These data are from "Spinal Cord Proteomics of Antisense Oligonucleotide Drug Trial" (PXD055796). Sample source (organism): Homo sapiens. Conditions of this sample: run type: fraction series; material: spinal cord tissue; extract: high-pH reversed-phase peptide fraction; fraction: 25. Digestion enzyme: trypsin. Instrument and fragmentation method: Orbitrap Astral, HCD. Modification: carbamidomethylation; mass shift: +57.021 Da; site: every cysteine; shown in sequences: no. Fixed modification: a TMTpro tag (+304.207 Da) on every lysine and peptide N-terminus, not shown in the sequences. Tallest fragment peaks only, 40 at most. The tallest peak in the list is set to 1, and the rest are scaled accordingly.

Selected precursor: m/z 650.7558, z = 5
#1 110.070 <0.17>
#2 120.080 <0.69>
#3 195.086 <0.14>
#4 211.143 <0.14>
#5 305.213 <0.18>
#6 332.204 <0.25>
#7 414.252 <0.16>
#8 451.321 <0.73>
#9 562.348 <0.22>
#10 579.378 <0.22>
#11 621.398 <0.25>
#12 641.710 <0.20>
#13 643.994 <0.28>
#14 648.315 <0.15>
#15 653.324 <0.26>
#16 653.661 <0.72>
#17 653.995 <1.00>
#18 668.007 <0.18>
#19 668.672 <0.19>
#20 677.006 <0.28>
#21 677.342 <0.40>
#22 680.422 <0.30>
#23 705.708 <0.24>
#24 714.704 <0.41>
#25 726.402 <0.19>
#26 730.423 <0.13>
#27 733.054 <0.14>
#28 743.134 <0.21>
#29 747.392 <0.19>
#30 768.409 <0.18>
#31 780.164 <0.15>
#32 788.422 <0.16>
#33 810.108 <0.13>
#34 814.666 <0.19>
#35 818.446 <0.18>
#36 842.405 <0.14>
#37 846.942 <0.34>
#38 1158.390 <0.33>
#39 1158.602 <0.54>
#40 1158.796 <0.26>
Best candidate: KGDTFSCMVGHEALPLAFTQK
Certainty: 90%
Mods: only the fixed ones; Chemical formula: C127[13C]21H236N30[15N]6O40S2; Error: -2.5 ppm; Cleavages seen: 9 of 20; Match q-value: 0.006; Protein match: Immunoglobulin heavy constant alpha 1 (IGHA1, P01876); Measured neutral mass: 3248.743 Da
Peak assignments:
m/z 110.070: imm. H
m/z 120.080: imm. F
m/z 305.213: intact tag
m/z 332.204: y(3)-NH3++
m/z 414.252: y(4)++
m/z 451.321: y(1)
m/z 562.348: y(2)-NH3
m/z 579.378: y(2)
m/z 653.324: b(12)+++
m/z 677.006: b(13)+++
m/z 677.342: b(13)+++ M+1
m/z 680.422: y(3)
m/z 714.704: b(14)+++
m/z 747.392: y(17)+++
m/z 768.409: b(8)++